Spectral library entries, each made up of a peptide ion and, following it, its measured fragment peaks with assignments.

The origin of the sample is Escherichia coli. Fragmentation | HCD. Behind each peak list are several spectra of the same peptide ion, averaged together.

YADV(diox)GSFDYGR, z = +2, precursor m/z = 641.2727
91.055[0.07] 100.064[0.08] 100.087[0.06] 110.072[0.11] 116.082[0.05] 119.049[0.05]
120.081[0.14] [imm F] 128.058[0.14] 129.102[0.14] 136.076[1.00] [imm Y] 147.044[0.06] 147.113[0.08]
150.055[0.06] 152.071[0.10] 167.093[0.06] 168.065[0.07] 175.119[0.14] [y1] 186.123[0.08]
187.108[0.20] 207.113[0.32] [a2] 212.103[0.09] 214.118[0.09] 216.121[0.06] 232.140[0.10] [y2]
235.107[0.20] [b2] 239.102[0.08] 246.180[0.06] 296.124[0.07] 303.213[0.06] 314.133[0.05]
347.228[0.09] 350.134[0.36] [b3] 368.193[0.07] 382.124[0.15] 395.204[0.29] [y3] 404.240[0.05]
410.737[0.16] 421.209[0.06] 422.250[0.06] 424.735[0.10] 510.231[0.10] [y4] 531.292[0.07]
589.356[0.06] 657.298[0.11] [y5] 694.300[0.08] 704.381[0.06] 730.871[0.08] 735.378[0.14]
744.329[0.11] [y6] 761.402[0.21] 799.399[0.08] 800.338[0.05] 801.351[0.46] [y7] 815.325[0.05]
817.343[0.07] 833.339[0.14] 848.461[0.09] 860.472[0.09] 900.421[0.10] 947.531[0.05]
974.515[0.14] 1015.445[0.15] 1047.436[0.08] [y9] 1061.575[0.07]
Posterior probability: 0.99

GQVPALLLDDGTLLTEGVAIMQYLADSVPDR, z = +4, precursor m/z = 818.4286
228.134[0.15] [QV internal] 231.097[0.10] [TE internal] 260.107[0.19] [MQ internal] 263.140[0.22] 277.154[0.05] [YL internal] 282.181[0.16] [PAL internal]
285.156[0.39] [b3] 288.119[0.14] [TEG internal] 341.220[0.07] [GVAI internal] 370.173[0.13] [y3-NH3] 387.199[0.95] [y3] 395.266[0.11] [PALL internal]
440.214[0.08] 458.227[0.07] 486.267[0.20] [y4] 508.349[0.07] [PALLL internal] 566.330[0.16] [b6] 571.310[0.08]
573.299[0.60] [y5] 623.378[0.07] [PALLLD internal] 679.413[0.23] [b7] 688.326[0.58] [y6] 738.406[0.09] 759.363[1.00] [y7]
792.496[0.10] [b8] 872.449[0.52] [y8] 878.464[0.15] 896.471[0.10] 991.546[0.12] 1009.552[0.14]
1035.513[0.48] [y9] 1122.641[0.13] 1146.549[0.11] [y10-NH3] 1162.608[0.07] [b12-H2O] 1164.576[0.18] 1180.619[0.12] [b12]
1293.704[0.12] [b13] 1294.607[0.41] [y11] 1407.707[0.13] 1409.735[0.09] [y26++] 1478.734[0.15] [y13]
Posterior probability: 0.90